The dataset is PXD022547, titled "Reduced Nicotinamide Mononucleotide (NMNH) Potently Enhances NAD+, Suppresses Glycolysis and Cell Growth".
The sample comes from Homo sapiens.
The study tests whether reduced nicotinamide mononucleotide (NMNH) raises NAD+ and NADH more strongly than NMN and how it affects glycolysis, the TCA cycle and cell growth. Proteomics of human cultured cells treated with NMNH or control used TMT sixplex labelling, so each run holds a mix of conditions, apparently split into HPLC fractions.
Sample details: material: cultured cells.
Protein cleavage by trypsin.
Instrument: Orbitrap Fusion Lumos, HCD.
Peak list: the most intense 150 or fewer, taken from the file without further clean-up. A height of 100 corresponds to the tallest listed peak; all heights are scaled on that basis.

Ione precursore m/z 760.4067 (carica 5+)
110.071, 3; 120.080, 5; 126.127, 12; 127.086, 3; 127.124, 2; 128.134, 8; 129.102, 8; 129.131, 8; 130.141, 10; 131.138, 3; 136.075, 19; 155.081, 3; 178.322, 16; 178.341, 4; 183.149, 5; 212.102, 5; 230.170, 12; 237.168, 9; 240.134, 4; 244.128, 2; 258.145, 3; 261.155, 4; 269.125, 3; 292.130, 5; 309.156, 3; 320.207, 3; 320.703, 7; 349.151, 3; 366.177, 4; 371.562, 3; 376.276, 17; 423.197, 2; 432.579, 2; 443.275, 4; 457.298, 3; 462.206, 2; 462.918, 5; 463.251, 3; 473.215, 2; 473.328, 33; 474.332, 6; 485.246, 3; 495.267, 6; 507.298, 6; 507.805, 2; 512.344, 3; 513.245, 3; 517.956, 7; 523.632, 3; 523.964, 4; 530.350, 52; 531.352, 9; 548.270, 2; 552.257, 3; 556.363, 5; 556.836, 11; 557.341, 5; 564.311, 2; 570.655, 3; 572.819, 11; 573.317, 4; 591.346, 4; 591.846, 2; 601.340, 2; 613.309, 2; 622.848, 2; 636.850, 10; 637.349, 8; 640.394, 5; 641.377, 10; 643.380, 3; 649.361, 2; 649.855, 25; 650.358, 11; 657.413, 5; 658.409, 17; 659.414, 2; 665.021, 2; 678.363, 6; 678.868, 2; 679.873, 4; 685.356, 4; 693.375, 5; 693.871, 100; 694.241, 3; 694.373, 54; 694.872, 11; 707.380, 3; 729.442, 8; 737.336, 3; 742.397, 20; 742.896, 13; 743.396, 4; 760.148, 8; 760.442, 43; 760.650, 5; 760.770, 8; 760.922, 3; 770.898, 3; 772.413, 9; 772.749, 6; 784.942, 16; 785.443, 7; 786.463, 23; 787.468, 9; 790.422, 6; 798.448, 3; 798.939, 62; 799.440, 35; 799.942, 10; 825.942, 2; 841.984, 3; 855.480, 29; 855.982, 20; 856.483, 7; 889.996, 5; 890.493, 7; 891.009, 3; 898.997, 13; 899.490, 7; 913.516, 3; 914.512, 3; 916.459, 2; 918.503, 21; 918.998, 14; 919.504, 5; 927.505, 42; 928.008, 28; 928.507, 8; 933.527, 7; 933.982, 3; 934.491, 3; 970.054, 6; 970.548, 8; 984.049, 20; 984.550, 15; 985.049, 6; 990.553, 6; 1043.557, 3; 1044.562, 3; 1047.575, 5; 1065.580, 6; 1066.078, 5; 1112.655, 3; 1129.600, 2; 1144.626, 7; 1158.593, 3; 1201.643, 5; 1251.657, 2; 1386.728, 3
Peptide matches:
#1 RK[+229.1629]ELEQVC[+57.0215]NPIISGLYQGAGGPGPGGFGAQGPK[+229.1629], 0.99
Chemical formula: C162[13C]8H271N45[15N]2O49S
Monoisotopic mass: 3797.0089 Da
Mass error: -3.1 ppm
Intensity explained: 79%
Cleavages seen: 27 of 32
From protein: Heat shock 70 kDa protein 1A (HSPA1A, P0DMV8)
Taxon: Homo sapiens
Peak identities: 376.276 is y1; 473.328 is y2; 237.168 is y2(2+); 530.350 is y3; 658.409 is y4; 729.442 is y5; 786.463 is y6; 933.527 is y7; 990.553 is y8; 1047.575 is y9; 1144.626 is y10; 572.819 is y10(2+); 1201.643 is y11; 649.855 is y12(2+); 678.363 is y13(2+); 770.898 is y16(2+); 916.459 is y18(2+); 443.275 is b5(2+); 507.298 is b6(2+); 1112.655 is b7; 556.836 is b7(2+); 371.562 is b7(3+); 636.850 is b8(2+); 1386.728 is b9; 693.871 is b9(2+); 462.918 is b9(3+); 742.397 is b10(2+); 495.267 is b10(3+); 798.939 is b11(2+); 855.480 is b12(2+); 570.655 is b12(3+); 898.997 is b13(2+); 927.505 is b14(2+); 984.049 is b15(2+); 1065.580 is b16(2+); 1129.600 is b17(2+); 772.413 is b18(3+); 640.394 is y4-18; 641.377 is y4-17; 564.311 is y10-17(2+); 685.356 is b9-17(2+); 790.422 is b11-17(2+); 889.996 is b13-18(2+); 890.493 is b13-17(2+); 918.503 is b14-18(2+); 127.086 is int. GP-28; 155.081 is int. GP; 212.102 is int. NP; 240.134 is int. ISG-18; 258.145 is int. ISG; 269.125 is int. GGPG; 292.130 is int. YQ; 309.156 is int. GPGP; 349.151 is int. YQG; 366.177 is int. PGPGG; 513.245 is int. PGPGGF; 120.080 is imm(F); 136.075 is imm(Y); 230.170 is cleaved tag; 126.127 is reporter ion; 127.124 is reporter ion; 128.134 is reporter ion; 129.131 is reporter ion; 130.141 is reporter ion; 131.138 is reporter ion; 463.251 is b9(3+)+i; 474.332 is y2+i; 531.352 is y3+i; 557.341 is b7(2+)+i; 573.317 is y10(2+)+i; 637.349 is b8(2+)+i; 650.358 is y12(2+)+i; 659.414 is y4+i; 678.868 is y13(2+)+i; 694.373 is b9(2+)+i; 694.872 is b9(2+)+2i; 742.896 is b10(2+)+i; 743.396 is b10(2+)+2i; 772.749 is b18(3+)+i; 787.468 is y6+i; 799.440 is b11(2+)+i; 799.942 is b11(2+)+2i; 855.982 is b12(2+)+i; 856.483 is b12(2+)+2i; 918.998 is b14-18(2+)+i; 919.504 is b14-18(2+)+2i; 928.008 is b14(2+)+i; 928.507 is b14(2+)+2i; 984.550 is b15(2+)+i; 985.049 is b15(2+)+2i; 1066.078 is b16(2+)+i